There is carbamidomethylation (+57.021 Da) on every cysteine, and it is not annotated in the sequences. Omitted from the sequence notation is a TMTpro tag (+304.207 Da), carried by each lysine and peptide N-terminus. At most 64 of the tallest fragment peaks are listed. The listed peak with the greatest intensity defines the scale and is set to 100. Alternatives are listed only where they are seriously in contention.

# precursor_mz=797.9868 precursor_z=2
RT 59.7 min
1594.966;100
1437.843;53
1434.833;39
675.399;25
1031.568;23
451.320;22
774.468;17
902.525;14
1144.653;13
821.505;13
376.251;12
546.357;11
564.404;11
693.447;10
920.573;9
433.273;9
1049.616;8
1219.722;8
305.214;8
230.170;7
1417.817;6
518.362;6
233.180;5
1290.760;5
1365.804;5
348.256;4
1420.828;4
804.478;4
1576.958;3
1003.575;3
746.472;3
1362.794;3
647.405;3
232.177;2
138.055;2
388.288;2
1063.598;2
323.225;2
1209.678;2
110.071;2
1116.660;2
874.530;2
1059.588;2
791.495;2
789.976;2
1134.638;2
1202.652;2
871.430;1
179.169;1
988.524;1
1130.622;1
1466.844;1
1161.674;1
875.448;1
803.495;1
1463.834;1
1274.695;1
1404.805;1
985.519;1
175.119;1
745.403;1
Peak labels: y1 at 451.32, y2 at 564.40, y3 at 693.45, y4 at 821.51, y5 at 920.57, y6 at 1049.62, y8 at 1219.72, b1 at 376.25, b2 at 433.27, b3 at 546.36, b4 at 675.40, b5 at 774.47, b6 at 902.53, b7 at 1031.57, b8 at 1144.65, y4-H2O at 803.50, y4-NH3 at 804.48, a1 at 348.26, a3 at 518.36, a4 at 647.41, a5 at 746.47, a6 at 874.53, a7 at 1003.58, a8 at 1116.66, parent at 1594.97, tag ion at 305.21
Potential peptides:
#1 AGIEVQEIK, probability 99%
Mods: only the fixed ones | Molecular formula: C59[13C]14H125N13[15N]4O21 | Explained intensity: 67% | Backbone bonds with an ion: 8 of 8 | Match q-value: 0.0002 | Neutral mass: 1593.959 Da

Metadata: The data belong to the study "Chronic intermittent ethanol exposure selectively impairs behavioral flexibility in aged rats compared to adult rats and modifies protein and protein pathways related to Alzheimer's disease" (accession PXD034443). The analysed material came from Rattus norvegicus. Recorded for this sample: material: hippocampus; time: aged (70 weeks old at start); tmt mix: ethanol gavage and water gavage rats; fraction: 23. Digestion enzyme: trypsin. Source instrument: Q Exactive HF.